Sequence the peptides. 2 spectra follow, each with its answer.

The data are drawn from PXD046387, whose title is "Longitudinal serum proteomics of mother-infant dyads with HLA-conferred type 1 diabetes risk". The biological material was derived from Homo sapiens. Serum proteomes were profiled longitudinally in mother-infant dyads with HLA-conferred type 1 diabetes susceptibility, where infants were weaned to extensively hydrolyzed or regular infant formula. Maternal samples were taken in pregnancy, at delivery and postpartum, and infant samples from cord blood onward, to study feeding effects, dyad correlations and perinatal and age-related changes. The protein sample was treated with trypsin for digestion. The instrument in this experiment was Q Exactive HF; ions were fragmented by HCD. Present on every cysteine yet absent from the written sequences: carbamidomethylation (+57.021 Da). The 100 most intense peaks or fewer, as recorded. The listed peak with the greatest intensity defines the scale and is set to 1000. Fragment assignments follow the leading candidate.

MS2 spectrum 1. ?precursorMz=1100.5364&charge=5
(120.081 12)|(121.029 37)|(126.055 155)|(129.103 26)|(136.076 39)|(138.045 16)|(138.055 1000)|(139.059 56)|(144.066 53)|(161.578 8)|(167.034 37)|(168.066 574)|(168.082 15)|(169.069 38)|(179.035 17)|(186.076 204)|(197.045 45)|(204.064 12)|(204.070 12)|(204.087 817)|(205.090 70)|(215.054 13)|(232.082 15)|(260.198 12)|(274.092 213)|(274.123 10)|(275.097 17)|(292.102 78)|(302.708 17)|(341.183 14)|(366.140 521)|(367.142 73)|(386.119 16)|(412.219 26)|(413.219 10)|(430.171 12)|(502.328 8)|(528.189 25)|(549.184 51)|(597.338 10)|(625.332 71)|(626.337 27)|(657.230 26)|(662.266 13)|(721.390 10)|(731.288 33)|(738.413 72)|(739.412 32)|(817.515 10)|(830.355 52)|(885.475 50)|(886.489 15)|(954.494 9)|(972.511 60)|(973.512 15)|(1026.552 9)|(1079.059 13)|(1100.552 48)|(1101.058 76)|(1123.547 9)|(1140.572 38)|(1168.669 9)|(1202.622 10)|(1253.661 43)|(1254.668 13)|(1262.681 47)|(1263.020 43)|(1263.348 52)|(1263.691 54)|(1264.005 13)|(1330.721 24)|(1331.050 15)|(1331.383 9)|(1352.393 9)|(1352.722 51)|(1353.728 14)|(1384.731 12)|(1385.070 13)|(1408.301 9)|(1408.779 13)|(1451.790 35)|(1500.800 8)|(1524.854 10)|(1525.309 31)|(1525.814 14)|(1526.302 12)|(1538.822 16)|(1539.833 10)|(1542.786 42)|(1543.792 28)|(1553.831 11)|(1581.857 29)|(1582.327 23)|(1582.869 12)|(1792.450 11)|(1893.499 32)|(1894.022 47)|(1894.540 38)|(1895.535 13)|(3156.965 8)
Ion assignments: 260.20 = y2; 817.52 = y7; 412.22 = b4; 625.33 = b6; 738.41 = b7; 885.48 = b8; 972.51 = b9; 129.10 = y1-H2O; 721.39 = b7-NH3; 1451.79 = b14-H2O; 1553.83 = b15-NH3; 597.34 = a6; 138.06 = ox HexNAc fragment; 144.07 = ox HexNAc fragment; 168.07 = ox HexNAc-2H2O; 186.08 = ox HexNAc-H2O; 204.09 = ox HexNAc; 274.09 = ox NeuAc-H2O; 292.10 = ox NeuAc; 366.14 = ox HexHexNAc; 528.19 = ox Hex2HexNAc; 657.23 = ox HexHexNAcNeuAc; 1079.06 = Y4^4; 1262.68 = Y1^3; 1893.50 = Y1^2; 341.18 = int PDK; 120.08 = immonium F; 139.06 = ox HexNAc fragment isotope; 169.07 = ox HexNAc-2H2O isotope; 205.09 = ox HexNAc isotope; 275.10 = ox NeuAc-H2O isotope; 367.14 = ox HexHexNAc isotope; 413.22 = b4 isotope; 626.34 = b6 isotope; 739.41 = b7 isotope; 973.51 = b9 isotope; 1263.02 = Y1^3 isotope; 1263.35 = Y1^3 2nd isotope; 1263.69 = Y1^3 3rd isotope
Candidate peptides:
1. APDKNVIFSPLSISTALAFLSLGAHN[Glycan:HexNAc4Hex5NeuAc1]TTLTEILK with an M+2 precursor (fairly high)
PTMs: an N-glycan of composition HexNAc4Hex5NeuAc1 on N26
From protein: Alpha-1-antichymotrypsin (SERPINA3, P01011)
Location: 68-101
Organism: Homo sapiens
Measured neutral mass: 5497.646 Da (M+2 peak)

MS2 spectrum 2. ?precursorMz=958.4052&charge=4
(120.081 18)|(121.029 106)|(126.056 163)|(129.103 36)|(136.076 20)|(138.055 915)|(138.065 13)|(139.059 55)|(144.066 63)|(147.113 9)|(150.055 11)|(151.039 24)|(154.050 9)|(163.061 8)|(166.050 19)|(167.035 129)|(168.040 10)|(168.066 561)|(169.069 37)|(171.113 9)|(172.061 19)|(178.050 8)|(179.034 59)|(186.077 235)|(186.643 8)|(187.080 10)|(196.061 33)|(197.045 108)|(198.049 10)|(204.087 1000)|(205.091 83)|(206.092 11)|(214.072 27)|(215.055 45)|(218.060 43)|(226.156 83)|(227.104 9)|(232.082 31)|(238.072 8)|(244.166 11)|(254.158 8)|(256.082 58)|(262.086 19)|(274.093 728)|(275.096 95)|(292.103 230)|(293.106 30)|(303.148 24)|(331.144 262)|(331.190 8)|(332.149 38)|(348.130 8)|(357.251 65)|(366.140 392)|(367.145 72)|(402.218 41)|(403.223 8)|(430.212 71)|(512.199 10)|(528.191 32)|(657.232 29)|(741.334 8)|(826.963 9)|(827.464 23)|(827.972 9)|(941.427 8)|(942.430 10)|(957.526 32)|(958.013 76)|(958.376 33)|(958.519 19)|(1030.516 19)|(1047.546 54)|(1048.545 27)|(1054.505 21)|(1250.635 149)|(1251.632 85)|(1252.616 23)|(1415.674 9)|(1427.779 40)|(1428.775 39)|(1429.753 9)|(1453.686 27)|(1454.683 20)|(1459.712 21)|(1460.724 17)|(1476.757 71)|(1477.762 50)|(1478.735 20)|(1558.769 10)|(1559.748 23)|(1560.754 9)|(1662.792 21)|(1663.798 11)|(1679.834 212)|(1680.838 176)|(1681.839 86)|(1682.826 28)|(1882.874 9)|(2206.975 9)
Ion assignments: 1047.55 = y9; 218.06 = b2; 331.14 = b3; 430.21 = b4; 129.10 = y1-H2O; 1030.52 = y9-NH3; 303.15 = a3; 402.22 = a4; 138.06 = ox HexNAc fragment; 144.07 = ox HexNAc fragment; 168.07 = ox HexNAc-2H2O; 186.08 = ox HexNAc-H2O; 204.09 = ox HexNAc; 366.14 = ox HexHexNAc; 528.19 = ox Hex2HexNAc; 1476.76 = Y0; 1679.83 = Y1; 171.11 = int GL; 136.08 = immonium Y; 139.06 = ox HexNAc fragment isotope; 169.07 = ox HexNAc-2H2O isotope; 187.08 = ox HexNAc-H2O isotope; 205.09 = ox HexNAc isotope; 206.09 = ox HexNAc 2nd isotope; 332.15 = b3 isotope; 367.15 = ox HexHexNAc isotope; 403.22 = a4 isotope; 1048.55 = y9 isotope; 1477.76 = Y0 isotope; 1680.84 = Y1 isotope; 1681.84 = Y1 2nd isotope
Candidate peptides:
1. CGLVPVLAENYNK with an N-glycan of about 2353 Da, composition not settled, taking the precursor as the M+1 isotope peak (fairly high)
Measured neutral mass: 3829.592 Da